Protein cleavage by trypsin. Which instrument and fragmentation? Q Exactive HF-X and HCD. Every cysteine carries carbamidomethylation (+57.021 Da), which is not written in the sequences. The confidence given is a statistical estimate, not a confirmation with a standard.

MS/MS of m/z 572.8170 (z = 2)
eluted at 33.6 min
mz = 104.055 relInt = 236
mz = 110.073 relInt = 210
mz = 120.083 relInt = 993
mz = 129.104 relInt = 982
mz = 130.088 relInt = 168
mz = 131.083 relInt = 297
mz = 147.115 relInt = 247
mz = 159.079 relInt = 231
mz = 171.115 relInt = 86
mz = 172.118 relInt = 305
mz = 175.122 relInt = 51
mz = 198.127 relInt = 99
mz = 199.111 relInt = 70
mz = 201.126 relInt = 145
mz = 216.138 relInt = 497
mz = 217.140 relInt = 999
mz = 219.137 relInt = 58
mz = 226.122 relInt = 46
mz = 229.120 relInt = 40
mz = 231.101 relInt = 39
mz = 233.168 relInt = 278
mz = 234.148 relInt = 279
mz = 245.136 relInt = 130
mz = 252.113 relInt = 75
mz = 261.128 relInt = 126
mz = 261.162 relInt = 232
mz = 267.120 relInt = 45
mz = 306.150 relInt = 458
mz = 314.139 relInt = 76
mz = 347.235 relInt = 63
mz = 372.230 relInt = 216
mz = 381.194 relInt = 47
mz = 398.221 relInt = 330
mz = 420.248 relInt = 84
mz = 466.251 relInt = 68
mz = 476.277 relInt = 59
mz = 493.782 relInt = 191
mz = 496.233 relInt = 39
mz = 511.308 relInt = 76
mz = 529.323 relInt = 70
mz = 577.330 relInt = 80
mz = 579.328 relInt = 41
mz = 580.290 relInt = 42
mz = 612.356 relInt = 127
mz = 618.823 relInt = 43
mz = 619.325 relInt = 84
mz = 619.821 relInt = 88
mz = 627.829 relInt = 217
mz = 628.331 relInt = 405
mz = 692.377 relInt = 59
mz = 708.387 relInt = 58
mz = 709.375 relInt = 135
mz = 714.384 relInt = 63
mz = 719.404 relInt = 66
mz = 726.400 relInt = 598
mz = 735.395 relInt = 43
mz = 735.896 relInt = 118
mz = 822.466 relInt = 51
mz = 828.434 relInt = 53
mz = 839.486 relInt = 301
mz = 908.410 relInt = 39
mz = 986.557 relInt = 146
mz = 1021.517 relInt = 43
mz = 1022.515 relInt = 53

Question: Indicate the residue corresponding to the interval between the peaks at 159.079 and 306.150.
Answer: The two peaks differ by 147.071; this matches phenylalanine (F), residue mass 147.068.

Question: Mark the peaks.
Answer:
immonium H 110.073
immonium F 120.083
y(1)-H2O 129.104
y(1)-NH3 130.088
a(2) 131.083
y(1) 147.115
b(2) 159.079
HN internal 252.113
y(2) 261.162
b(3) 306.150
y(3)-NH3 381.194
y(3) 398.221
y(7)++ 420.248
NTIH internal 466.251
y(8)++ 493.782
y(4) 511.308
y(5) 612.356
y(6)-H2O 708.387
y(6)-NH3 709.375
y(6) 726.400
y(7)-NH3 822.466
y(7) 839.486
y(8) 986.557

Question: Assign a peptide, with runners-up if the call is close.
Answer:
#1 SAFINTIHNK (high)
Probably mixed in: MISKPTDLNHTEISK (3+), giving y(2) 234.148, b(2) 245.136, y(3) 347.235, y(4) 476.277, y(5) 577.330, y(7) 828.434